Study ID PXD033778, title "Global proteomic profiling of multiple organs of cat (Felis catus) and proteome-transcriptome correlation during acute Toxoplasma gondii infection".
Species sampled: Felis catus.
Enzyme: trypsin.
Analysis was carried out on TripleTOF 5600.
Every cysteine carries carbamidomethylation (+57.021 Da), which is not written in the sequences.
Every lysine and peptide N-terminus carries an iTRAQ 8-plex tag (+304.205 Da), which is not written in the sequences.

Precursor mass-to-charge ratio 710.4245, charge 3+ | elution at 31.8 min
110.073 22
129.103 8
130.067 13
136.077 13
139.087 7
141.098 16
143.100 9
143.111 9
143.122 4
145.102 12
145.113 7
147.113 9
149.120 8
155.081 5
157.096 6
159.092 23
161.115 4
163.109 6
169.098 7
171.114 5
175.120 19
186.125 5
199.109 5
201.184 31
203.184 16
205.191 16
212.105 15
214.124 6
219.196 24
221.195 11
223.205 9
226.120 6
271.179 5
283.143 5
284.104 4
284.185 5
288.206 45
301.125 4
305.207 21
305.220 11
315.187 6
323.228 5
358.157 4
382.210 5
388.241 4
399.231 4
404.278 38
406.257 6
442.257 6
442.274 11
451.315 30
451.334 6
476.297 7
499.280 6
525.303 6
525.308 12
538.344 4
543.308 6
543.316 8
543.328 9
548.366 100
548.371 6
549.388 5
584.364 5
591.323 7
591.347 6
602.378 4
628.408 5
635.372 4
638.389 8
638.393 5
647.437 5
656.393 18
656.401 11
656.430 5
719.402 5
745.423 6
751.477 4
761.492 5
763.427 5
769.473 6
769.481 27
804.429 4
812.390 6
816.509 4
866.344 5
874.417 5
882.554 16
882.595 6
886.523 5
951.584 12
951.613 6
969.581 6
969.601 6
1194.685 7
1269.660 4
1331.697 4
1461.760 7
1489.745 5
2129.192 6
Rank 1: HTIIISWGGVNVPK
Conf.: near certain, 99%
Modified residues: only the fixed ones | Formula: C85[13C]14H161N25[15N]2O24 | Calculated monoisotopic mass: 2128.2618 Da | Error: -4.8 ppm | Intensity explained: 22% | Cleavages seen: 11 of 13 | Precursor neutral mass: 2128.252 Da | Order not fixed by the main ion series: W7-G9
Marked peaks: 110.073 (Imm-H); 159.092 (Imm-W); 442.274 (b1); 451.315 (y1); 476.297 (b6-H2O(2+)); 525.308 (b2-H2O); 543.316 (b2); 548.371 (y2); 628.408 (a3); 635.372 (b9(2+)); 638.393 (b3-H2O); 647.437 (y3); 656.401 (b3); 751.477 (b4-H2O); 761.492 (y4); 769.481 (b4); 882.554 (b5); 951.584 (b6-H2O); 969.601 (b6); 1194.685 (b8-H2O)